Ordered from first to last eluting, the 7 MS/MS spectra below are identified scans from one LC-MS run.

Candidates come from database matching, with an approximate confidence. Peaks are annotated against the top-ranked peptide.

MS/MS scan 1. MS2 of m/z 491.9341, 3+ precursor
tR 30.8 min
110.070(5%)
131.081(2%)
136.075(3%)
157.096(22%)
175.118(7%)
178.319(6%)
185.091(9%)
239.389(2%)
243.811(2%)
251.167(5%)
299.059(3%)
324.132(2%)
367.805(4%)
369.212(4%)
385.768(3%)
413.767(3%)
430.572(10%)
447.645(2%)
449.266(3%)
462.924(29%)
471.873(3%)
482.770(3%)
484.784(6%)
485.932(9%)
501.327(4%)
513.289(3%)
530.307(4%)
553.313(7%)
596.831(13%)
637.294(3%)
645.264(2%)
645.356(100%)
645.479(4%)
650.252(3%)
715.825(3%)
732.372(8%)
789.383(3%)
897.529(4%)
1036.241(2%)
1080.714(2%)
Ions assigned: y1 = 175.118 | y4 = 501.327 | y4++ = 251.167 | y8 = 897.529 | y8++ = 449.266 | y9++ = 484.784 | y10++ = 553.313 | y11++ = 596.831 | y12++ = 645.356 | y12+++ = 430.572 | y13+++ = 462.924 | b2 = 185.091 | a2 = 157.096 | parent-H2O+++ = 485.932 | immonium H = 110.070
Putative peptide: SPPSHAPLADIGRR 99%

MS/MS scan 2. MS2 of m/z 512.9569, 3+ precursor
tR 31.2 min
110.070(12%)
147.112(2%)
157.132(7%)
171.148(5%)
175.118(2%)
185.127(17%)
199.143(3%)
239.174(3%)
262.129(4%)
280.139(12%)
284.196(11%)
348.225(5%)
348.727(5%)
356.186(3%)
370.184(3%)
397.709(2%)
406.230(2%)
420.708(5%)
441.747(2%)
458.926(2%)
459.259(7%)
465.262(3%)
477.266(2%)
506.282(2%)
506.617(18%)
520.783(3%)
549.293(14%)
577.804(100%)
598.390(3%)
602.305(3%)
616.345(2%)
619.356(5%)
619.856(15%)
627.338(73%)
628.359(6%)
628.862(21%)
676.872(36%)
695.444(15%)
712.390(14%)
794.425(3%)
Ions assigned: y1 = 175.118 | y7++ = 406.230 | y8++ = 441.747 | y9++ = 477.266 | y10++ = 520.783 | y11++ = 549.293 | y12++ = 577.804 | y13++ = 627.338 | y14++ = 676.872 | y15++ = 712.390 | b2 = 185.127 | b3 = 284.196 | y7-NH3 = 794.425 | a2 = 157.132 | VV-CO internal = 171.148 | VV internal = 199.143
Putative peptide: LAVVGGSAAPSQPARR 99%
Likely interfering peptide: AAHPPQHTPPLQLK/3 at m/z 512.29, with y1 = 147.112 | b3 = 280.139 | y5 = 598.390 | b6 = 602.305 | y6 = 695.444

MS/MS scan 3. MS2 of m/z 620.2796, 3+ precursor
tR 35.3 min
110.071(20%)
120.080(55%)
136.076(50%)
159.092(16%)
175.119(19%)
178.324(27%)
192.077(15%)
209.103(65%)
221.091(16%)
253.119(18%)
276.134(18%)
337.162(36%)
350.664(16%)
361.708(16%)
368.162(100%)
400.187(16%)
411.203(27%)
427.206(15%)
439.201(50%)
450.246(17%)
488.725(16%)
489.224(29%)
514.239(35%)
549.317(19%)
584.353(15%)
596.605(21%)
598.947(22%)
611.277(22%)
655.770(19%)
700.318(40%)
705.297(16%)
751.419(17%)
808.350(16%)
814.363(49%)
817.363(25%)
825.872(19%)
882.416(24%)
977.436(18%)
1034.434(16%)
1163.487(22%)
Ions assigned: y1 = 175.119 | y3 = 427.206 | y4 = 514.239 | y5 = 700.318 | y5++ = 350.664 | y6 = 814.363 | y7 = 977.436 | y7++ = 489.224 | y8 = 1034.434 | y9 = 1163.487 | y10++ = 655.770 | y11++ = 705.297 | y13++ = 825.872 | y14+++ = 596.605 | b2 = 209.103 | b3 = 337.162 | b4 = 450.246 | b5 = 549.317 | b8 = 882.416 | y13-NH3++ = 817.363 | parent-CH4SO+++ = 598.947 | GY internal = 221.091 | immonium H = 110.071 | immonium Y = 136.076 | immonium W = 159.092
Putative peptide: AHQLVM(+15.99)EGYNWSHDR 99%

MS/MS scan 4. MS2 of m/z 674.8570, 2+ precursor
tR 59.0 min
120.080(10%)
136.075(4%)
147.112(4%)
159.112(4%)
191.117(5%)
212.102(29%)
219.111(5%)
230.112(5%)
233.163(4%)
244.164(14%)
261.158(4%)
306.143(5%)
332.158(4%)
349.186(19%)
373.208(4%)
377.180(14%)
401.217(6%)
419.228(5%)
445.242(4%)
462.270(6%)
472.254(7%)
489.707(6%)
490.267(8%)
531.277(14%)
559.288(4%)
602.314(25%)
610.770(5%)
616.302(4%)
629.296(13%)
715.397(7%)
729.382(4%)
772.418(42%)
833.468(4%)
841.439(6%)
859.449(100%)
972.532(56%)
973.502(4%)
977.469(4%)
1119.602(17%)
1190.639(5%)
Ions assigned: y1 = 147.112 | y2 = 244.164 | y3 = 373.208 | y5 = 531.277 | y6 = 602.314 | y7 = 715.397 | y8 = 772.418 | y9 = 859.449 | y10 = 972.532 | y11 = 1119.602 | y12 = 1190.639 | b3 = 230.112 | b4 = 377.180 | b5 = 490.267 | y9-H2O = 841.439 | b3-H2O = 212.102 | b5-H2O = 472.254 | b6-H2O = 559.288 | b7-H2O = 616.302 | a4 = 349.186 | a5 = 462.270 | AF-CO internal = 191.117 | AF internal = 219.111 | FL-CO internal = 233.163 | FL internal = 261.158 | SAF internal = 306.143 | SAFL internal = 419.228 | immonium F = 120.080
Putative peptide: ASAFLSGIAGTEPK 99%

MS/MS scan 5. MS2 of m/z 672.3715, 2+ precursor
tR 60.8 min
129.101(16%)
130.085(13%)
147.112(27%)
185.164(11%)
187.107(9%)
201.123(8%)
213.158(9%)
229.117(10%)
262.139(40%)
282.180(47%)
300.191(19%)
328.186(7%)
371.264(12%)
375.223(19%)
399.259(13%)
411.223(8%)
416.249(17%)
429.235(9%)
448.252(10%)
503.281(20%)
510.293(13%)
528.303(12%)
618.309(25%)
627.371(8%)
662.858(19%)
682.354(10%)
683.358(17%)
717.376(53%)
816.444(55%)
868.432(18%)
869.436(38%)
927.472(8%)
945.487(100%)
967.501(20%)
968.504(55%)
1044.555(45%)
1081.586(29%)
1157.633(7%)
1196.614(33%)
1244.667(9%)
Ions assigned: y1 = 147.112 | y4 = 416.249 | y5 = 503.281 | y6 = 618.309 | y7 = 717.376 | y8 = 816.444 | y9 = 945.487 | y10 = 1044.555 | y11 = 1157.633 | y12 = 1244.667 | b2 = 187.107 | b3 = 300.191 | b4 = 399.259 | b5 = 528.303 | b6 = 627.371 | y1-H2O = 129.101 | y1-NH3 = 130.085 | y9-H2O = 927.472 | b3-H2O = 282.180 | b5-H2O = 510.293 | a4 = 371.264 | LV-CO internal = 185.164 | SL internal = 201.123 | LV internal = 213.158 | VE internal = 229.117 | VEV internal = 328.186 | SLVE internal = 429.235
Putative peptide: VSLVEVVDSPATK 99%

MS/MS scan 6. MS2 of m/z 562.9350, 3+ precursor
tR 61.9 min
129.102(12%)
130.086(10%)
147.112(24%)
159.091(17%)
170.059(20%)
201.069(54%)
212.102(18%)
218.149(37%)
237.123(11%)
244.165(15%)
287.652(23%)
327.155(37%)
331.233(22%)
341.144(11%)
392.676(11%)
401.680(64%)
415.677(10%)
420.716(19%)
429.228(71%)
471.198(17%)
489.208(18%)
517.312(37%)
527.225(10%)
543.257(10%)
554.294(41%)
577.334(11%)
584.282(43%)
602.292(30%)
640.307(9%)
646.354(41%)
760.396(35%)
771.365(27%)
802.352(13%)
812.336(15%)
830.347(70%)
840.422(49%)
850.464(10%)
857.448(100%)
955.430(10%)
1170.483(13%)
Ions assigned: y1 = 147.112 | y2 = 218.149 | y3 = 331.233 | y4 = 517.312 | y5 = 646.354 | y6 = 760.396 | y7 = 857.448 | y7++ = 429.228 | y8++ = 543.257 | b4 = 489.208 | b5 = 602.292 | b6 = 830.347 | b6++ = 415.677 | b9 = 1170.483 | y1-H2O = 129.102 | y1-NH3 = 130.086 | y7-NH3 = 840.422 | y7-NH3++ = 420.716 | b4-H2O = 471.198 | b5-H2O = 584.282 | b6-H2O = 812.336 | a2 = 237.123 | a6 = 802.352 | PN internal = 212.102 | PNE internal = 341.144 | PNEW internal = 527.225 | PNEWI internal = 640.307 | immonium W = 159.091
Putative peptide: TYHSLC(+125.05)PNEWIAK 99%

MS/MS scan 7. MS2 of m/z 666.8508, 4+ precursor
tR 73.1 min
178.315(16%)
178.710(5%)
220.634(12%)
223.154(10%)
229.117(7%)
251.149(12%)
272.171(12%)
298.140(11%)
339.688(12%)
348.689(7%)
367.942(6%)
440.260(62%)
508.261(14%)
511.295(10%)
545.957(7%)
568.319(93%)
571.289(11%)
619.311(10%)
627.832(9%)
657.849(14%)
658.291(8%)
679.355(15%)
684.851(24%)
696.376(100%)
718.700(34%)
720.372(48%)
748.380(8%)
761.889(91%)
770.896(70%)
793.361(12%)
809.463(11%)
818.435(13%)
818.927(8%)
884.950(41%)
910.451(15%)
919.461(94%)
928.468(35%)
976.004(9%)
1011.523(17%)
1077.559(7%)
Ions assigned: y2 = 272.171 | y4 = 440.260 | y4++ = 220.634 | y5 = 511.295 | y6 = 568.319 | y7 = 696.376 | y7++ = 348.689 | y8 = 809.463 | y10 = 1011.523 | b2 = 251.149 | b11++ = 571.289 | b12++ = 627.832 | b13++ = 684.851 | b14++ = 720.372 | b15++ = 770.896 | b17++ = 884.950 | b18++ = 928.468 | b18+++ = 619.311 | b21++ = 1077.559 | b21+++ = 718.700 | y7-NH3 = 679.355 | b15-H2O++ = 761.889 | b16-H2O++ = 818.435 | b16-NH3++ = 818.927 | b18-H2O++ = 919.461 | b19-H2O++ = 976.004 | a2 = 223.154 | ID internal = 229.117
Putative peptide: HLAASANPLHEINATIDSIQGAPAPR 99%

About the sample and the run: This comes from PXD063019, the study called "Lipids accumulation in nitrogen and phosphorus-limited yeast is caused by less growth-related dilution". The study covers Yarrowia lipolytica and Rhodotorula toruloides. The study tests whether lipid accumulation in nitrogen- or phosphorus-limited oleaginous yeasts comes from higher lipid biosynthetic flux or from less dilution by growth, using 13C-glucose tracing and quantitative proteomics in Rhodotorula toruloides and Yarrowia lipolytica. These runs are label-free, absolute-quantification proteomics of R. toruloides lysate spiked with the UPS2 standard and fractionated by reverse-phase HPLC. Conditions of this sample: strain: IFO0880; material: cells; method: label-free data-dependent acquisition, Orbitrap Fusion Lumos. Peptides were generated by digestion with trypsin. Fragment ions were generated by HCD.